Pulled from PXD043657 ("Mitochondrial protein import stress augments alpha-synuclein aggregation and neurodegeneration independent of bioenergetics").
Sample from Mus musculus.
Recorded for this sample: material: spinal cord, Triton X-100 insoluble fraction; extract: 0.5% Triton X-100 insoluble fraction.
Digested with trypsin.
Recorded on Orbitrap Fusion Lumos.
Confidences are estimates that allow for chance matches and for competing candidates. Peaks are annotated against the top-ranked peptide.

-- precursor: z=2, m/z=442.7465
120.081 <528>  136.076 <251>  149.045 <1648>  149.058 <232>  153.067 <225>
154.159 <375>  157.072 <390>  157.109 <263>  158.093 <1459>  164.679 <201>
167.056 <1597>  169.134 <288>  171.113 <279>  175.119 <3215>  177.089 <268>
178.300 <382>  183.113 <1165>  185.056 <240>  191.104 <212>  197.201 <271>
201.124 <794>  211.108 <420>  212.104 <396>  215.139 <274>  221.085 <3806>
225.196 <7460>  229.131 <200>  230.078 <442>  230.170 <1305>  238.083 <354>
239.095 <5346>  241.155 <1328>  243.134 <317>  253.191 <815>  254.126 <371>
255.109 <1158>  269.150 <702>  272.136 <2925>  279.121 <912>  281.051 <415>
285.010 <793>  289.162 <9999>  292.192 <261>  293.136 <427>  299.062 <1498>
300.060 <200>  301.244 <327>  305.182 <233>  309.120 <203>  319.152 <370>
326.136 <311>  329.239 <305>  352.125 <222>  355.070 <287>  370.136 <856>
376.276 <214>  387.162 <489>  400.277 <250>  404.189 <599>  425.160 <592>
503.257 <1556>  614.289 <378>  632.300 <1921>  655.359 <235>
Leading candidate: no peptide assigned